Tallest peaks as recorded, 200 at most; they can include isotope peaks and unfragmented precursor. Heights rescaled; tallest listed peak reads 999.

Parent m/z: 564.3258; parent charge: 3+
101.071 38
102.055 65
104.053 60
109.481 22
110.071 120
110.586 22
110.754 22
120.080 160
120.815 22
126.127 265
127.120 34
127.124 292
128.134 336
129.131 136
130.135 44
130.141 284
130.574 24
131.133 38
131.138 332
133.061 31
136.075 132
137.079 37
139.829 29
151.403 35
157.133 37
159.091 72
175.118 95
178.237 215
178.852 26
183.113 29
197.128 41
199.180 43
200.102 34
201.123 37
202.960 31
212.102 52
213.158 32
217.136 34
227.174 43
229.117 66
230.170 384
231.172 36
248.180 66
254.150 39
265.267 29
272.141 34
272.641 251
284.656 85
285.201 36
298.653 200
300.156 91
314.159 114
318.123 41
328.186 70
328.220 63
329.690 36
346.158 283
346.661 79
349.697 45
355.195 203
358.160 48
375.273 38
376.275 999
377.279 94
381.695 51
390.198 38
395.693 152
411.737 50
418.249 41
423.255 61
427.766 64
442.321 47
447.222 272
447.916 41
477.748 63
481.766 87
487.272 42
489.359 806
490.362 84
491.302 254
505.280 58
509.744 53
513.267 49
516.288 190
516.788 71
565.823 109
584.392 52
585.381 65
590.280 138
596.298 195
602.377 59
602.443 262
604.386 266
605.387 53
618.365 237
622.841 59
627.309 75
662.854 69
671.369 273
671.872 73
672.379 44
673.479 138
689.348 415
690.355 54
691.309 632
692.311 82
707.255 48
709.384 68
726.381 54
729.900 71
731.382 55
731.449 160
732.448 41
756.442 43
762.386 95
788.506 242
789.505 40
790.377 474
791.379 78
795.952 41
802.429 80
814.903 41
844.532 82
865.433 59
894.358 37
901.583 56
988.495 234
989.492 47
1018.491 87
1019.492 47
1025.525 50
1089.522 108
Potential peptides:
#1 (+229.16)-C(+57.02)GPM(+15.99)VLDALIK(+229.16): 99%
PTMs: a TMT 6/10/11-plex tag on the N-terminus, carbamidomethylation on C1, oxidation on M4 and a TMT 6/10/11-plex tag on K11; Formula: C69[13C]8H133N15[15N]2O20S2; Theoretical neutral mass: 1689.9563 Da; Error: -0.4 ppm; Source protein: Succinate dehydrogenase [ubiquinone] iron-sulfur subunit, mitochondrial (SDHB, A0ABI7ZAK4); Neutral mass: 1689.956 Da; Residues the ladder does not order: P3-M4
Peak assignments: imm. M 104.053, reporter 126.127, reporter 127.120, reporter 127.124, reporter 128.134, reporter 129.131, reporter 130.135, reporter 130.141, reporter 131.133, reporter 131.138, intact tag 230.170, intact tag M+1 231.172, int LDA 300.156, int VLD 328.186, y1 376.275, y1 M+1 377.279, b1 390.198, b2 447.222, y2 489.359, y2 M+1 490.362, y3 602.443, b4-64 627.309, y4 673.479, b4 691.309, b4 M+1 692.311, b5-64 726.381, a5 762.386, y5 788.506, y5 M+1 789.505, b5 790.377, b5 M+1 791.379, y6 901.583, b7 1018.491, b7 M+1 1019.492, b8-64 1025.525, b8 1089.522

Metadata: Sampled organism(s): Felis catus. Experimental condition: material: kidney cortex. The proteins underwent trypsin digestion. Data were collected on Orbitrap Fusion Lumos.